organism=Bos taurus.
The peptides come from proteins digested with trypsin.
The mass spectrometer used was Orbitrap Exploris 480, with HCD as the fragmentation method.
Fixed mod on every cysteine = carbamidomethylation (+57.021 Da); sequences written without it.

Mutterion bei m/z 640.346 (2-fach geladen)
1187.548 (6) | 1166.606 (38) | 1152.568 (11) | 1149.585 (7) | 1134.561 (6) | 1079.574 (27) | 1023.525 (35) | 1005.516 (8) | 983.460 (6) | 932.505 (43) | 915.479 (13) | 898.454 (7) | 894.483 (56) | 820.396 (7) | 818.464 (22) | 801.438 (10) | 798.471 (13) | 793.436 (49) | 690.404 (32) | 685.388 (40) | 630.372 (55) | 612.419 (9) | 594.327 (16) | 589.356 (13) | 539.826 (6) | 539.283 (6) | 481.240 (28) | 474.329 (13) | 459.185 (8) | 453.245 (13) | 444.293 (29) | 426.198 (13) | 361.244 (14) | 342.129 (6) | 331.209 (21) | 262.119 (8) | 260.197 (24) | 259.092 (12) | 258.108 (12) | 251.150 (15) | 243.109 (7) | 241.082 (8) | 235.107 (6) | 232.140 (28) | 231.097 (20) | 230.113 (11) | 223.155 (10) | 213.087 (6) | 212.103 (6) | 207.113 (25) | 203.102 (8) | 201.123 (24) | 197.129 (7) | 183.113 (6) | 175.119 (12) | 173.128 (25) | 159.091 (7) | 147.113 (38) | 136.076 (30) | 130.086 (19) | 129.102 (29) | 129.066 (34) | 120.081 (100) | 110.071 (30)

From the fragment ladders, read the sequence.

The neutral mass calculated from the precursor m/z 640.346 and charge 2+ is 1278.677 Da.

From a start of water plus a proton (19.018), the y ions read from the C-terminal end:
y1 147.113: +128.095 = K
y2 260.197: +113.084 = L/I
y3 361.244: +101.047 = T
y4 474.329: +113.085 = L/I
y5 589.356: +115.027 = D
y6 690.404: +101.048 = T
y7 818.464: +128.060 = Q
y8 932.505: +114.041 = N
y9 1079.574: +147.069 = F
y10 1166.606: +87.032 = S
Step from the final y ion to the whole peptide (MH+): 113.08 = L/I

Peptide: ISFNQTDLTIK | calculated mass: 1278.682 Da. The steps do not tell L from I, so the letters chosen there are not shown by the ladders.

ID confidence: secure, 99%
Matched peaks:
147.11 y1 +K
260.20 y2 +I
361.24 y3 +T
474.33 y4 +L
589.36 y5 +D
690.40 y6 +T
818.46 y7 +Q
932.51 y8 +N
1079.57 y9 +F
1166.61 y10 +S
201.12 b2 +IS
129.10 y1-H2O
130.09 y1-NH3
801.44 y7-NH3
915.48 y8-NH3
1149.59 y10-NH3
183.11 b2-H2O
173.13 a2
459.19 NQTD internal
120.08 imm. F